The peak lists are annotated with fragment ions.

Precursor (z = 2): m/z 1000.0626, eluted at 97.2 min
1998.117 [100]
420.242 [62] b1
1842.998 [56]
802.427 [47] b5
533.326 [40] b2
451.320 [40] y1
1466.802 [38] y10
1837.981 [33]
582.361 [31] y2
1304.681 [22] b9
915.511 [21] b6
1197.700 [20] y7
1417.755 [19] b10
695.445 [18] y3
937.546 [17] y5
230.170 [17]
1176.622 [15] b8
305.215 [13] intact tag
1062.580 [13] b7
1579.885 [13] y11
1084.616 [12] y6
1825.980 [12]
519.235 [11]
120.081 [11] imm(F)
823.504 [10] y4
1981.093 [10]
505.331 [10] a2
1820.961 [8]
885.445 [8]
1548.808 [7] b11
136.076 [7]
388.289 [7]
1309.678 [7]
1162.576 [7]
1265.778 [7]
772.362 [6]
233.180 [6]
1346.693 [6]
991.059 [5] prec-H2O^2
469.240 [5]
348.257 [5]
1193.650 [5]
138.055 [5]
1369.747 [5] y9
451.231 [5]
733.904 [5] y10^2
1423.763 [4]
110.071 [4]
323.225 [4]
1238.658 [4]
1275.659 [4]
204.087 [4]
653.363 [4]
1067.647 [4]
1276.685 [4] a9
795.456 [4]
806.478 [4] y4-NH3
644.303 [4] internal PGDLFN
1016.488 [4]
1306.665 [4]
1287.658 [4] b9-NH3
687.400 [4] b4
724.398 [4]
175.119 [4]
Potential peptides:
* [TMTpro]-DLPGDLFNQLMK[TMTpro] | very high, 99%
PTMs: a TMTpro tag on the N-terminus and a TMTpro tag on K12
Molecular formula: C78[13C]14H149N17[15N]4O25S
Error: +0.1 ppm
Share of listed intensity explained: 57%
Bonds covered: 11 of 11
Measured neutral mass: 1998.111 Da
Residues the ladder does not order: none

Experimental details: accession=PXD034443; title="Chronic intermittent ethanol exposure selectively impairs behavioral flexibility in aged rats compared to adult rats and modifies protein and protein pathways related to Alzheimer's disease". The sample comes from Rattus norvegicus. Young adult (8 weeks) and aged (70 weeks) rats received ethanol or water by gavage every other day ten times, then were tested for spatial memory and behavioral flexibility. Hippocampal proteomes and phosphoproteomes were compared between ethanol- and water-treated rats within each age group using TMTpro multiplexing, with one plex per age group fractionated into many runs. Sample details: material: hippocampus; time: young adult (8 weeks old at start); tmt mix: ethanol gavage and water gavage rats; fraction: 11. Enzyme used for proteolysis: trypsin. The spectra were recorded on Q Exactive HF.